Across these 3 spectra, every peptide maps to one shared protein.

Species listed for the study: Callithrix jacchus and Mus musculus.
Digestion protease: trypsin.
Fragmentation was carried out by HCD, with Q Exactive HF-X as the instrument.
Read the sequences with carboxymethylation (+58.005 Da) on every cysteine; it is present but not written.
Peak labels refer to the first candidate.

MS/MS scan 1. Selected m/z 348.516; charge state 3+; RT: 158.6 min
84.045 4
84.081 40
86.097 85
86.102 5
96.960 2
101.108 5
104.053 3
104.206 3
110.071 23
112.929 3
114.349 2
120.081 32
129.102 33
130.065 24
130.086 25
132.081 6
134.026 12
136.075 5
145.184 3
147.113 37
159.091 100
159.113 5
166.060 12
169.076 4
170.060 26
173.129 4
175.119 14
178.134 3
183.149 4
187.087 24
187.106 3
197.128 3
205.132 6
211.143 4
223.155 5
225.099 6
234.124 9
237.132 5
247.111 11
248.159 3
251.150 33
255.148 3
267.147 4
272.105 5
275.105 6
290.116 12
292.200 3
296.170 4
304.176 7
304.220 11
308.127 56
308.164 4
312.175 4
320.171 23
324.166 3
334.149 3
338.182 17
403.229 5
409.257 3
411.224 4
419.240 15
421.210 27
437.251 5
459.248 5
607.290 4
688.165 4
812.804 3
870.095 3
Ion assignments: 147.113 = y1, 308.127 = y2, 421.210 = y3, 607.290 = y4, 251.150 = b2, 338.182 = b3, 437.251 = b4, 129.102 = y1-H2O, 130.086 = y1-NH3, 290.116 = y2-H2O, 320.171 = b3-H2O, 419.240 = b4-H2O, 223.155 = a2, 409.257 = a4, 159.113 = int(SV-CO), 187.106 = int(SV), 225.099 = int(HS), 247.111 = int(LC-CO), 275.105 = int(LC), 324.166 = int(HSV), 84.081 = imm K-NH3, 86.097 = imm L/I, 101.108 = imm K, 110.071 = imm H, 159.091 = imm W
Leading candidate: LHSVWLCK
Estimated probability: 99%
Not ruled out: none

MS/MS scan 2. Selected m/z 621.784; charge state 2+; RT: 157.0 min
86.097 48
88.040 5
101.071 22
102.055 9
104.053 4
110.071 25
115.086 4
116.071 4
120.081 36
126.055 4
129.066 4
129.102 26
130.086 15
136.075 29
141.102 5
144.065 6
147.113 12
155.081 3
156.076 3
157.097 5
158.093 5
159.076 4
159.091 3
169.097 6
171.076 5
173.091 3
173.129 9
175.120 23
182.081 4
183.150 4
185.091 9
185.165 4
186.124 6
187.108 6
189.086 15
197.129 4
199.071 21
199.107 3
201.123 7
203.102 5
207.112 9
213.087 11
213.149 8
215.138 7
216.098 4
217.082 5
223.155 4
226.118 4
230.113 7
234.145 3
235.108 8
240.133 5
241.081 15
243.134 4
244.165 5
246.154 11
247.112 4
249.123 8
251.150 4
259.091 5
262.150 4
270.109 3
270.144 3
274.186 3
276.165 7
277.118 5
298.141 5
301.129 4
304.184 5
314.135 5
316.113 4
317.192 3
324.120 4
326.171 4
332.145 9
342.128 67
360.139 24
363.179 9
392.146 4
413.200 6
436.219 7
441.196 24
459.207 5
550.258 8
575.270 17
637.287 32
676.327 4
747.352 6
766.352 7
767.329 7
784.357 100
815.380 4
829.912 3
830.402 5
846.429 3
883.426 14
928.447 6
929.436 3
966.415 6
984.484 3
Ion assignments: 175.120 = y1, 262.150 = y2, 436.219 = y4, 550.258 = y5, 637.287 = y6, 784.357 = y7, 883.426 = y8, 144.065 = b1, 259.091 = b2, 360.139 = b3, 459.207 = b4, 158.093 = y1-NH3, 766.352 = y7-H2O, 767.329 = y7-NH3, 241.081 = b2-H2O, 342.128 = b3-H2O, 441.196 = b4-H2O, 116.071 = a1, 332.145 = a3, 173.129 = int(TV-CO), 189.086 = int(DT-CO), 199.071 = int(DT-H2O), 201.123 = int(TV), 207.112 = int(FS-CO), 217.082 = int(DT), 235.108 = int(FS), 88.040 = imm D, 120.081 = imm F
Leading candidate: (ac)-TDTVFSNSSSR
Estimated probability: 99%
Not ruled out: none

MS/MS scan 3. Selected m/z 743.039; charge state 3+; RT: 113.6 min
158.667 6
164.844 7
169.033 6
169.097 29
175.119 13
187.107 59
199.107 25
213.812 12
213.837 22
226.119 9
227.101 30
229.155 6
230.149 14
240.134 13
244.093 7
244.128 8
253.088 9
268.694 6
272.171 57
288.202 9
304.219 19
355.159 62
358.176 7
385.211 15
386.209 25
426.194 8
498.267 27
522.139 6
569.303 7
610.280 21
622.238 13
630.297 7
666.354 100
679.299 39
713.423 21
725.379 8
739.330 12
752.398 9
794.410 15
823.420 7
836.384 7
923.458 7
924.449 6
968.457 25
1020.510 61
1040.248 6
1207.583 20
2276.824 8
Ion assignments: 175.119 = y1, 272.171 = y2, 498.267 = y4, 569.303 = y5, 666.354 = y6, 794.410 = y7, 923.458 = y8, 1020.510 = y9, 230.149 = b2, 752.398 = b7, 968.457 = b9, 1207.583 = b12, 240.134 = int(PAA), 355.159 = int(PQE), 426.194 = int(QEPA), 610.280 = int(PQEPAS)
Leading candidate: TKPQEPASEPAAPEQPAPEPR
Estimated probability: 99%
Not ruled out: none

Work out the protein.
Rabphilin-3A (RPH3A, U3D5V8, Callithrix jacchus).

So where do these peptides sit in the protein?
TDTVFSNSSSR (2-12), LHSVWLCK (134-141), TKPQEPASEPAAPEQPAPEPR (175-195).

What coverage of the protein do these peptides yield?
The covered part amounts to 40 of 694 residues (6%).